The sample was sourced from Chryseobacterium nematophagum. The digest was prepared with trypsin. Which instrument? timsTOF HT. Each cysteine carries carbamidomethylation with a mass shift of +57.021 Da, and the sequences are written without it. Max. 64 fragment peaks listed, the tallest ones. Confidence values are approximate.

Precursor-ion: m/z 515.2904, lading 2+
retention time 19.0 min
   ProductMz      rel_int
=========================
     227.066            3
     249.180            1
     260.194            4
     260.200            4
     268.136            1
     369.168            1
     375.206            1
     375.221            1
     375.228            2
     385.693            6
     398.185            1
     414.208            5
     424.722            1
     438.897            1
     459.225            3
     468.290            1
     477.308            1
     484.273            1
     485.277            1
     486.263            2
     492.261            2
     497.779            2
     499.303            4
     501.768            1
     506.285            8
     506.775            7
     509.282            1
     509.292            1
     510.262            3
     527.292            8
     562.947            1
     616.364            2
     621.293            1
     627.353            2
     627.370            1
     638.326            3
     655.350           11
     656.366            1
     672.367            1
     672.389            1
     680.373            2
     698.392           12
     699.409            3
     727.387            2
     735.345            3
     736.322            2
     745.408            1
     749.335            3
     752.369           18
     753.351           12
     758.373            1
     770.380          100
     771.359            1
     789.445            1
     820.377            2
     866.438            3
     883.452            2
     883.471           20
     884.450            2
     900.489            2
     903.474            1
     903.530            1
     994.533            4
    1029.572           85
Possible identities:
- QREIQDLK | confident
Modified residues: none | Calculated mass: 1028.5615 Da | Mass error: +4.6 ppm | Observed mass: 1028.566 Da
Interpreted peaks: 260.194 = y2, 375.221 = y3, 616.364 = y5, 745.408 = y6, 414.208 = b3, 527.292 = b4, 655.350 = b5, 770.380 = b6, 385.693 = b6^2+, 883.471 = b7, 485.277 = y4-H2O, 486.263 = y4-NH3, 727.387 = y6-H2O, 268.136 = b2-NH3, 509.282 = b4-H2O, 510.262 = b4-NH3, 638.326 = b5-NH3, 752.369 = b6-H2O, 753.351 = b6-NH3, 866.438 = b7-NH3, 627.353 = a5, 506.285 = p-H2O^2+, 506.775 = p-NH3^2+, 1029.572 = p